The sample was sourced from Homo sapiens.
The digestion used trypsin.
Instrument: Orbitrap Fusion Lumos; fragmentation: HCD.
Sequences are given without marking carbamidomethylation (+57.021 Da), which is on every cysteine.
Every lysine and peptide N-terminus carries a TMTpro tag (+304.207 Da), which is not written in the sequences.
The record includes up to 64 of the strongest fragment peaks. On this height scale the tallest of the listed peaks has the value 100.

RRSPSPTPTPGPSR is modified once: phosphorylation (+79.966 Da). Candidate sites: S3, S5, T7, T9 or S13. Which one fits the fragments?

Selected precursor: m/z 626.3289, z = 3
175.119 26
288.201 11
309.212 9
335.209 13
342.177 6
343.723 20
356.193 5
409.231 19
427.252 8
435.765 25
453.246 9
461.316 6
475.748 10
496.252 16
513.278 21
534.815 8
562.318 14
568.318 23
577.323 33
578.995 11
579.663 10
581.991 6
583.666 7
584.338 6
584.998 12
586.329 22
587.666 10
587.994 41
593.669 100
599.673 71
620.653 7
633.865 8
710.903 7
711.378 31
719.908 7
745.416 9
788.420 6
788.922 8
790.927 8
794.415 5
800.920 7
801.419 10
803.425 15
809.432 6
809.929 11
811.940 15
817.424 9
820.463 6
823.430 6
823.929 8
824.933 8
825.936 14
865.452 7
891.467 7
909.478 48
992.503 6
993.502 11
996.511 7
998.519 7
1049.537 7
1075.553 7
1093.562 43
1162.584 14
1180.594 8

S3 is the modified position, so the peptide reads RRS[Phospho]PSPTPTPGPSR. S3 fits y10 at 996.511 and y11 at 1093.562; the alternative, S5, fails to. y9 at 909.478, y10 at 996.511 and y11 at 1093.562 can be matched with the modification on S3, but not with it on T7. y7 at 711.378, y9 at 909.478 and y11 at 1093.562: consistent with S3, not with T9.

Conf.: near certain
Assignments:
175.119: y1
513.278: y5
711.378: y7
356.193: y7^2
909.478: y9
996.511: y10
1093.562: y11
461.316: b1
309.212: b2^2
342.177: y3-NH3
496.252: y5-NH3
794.415: y8-H2O
891.467: y9-H2O
1075.553: y11-H2O
1162.584: y12-H3PO4
343.723: b3-H3PO4^2
435.765: b5-H3PO4^2
475.748: b5-H2O^2
534.815: b7-H3PO4^2
633.865: b9-H3PO4^2
710.903: b11-H3PO4^2
593.669: p-H3PO4^3
620.653: p-NH3^3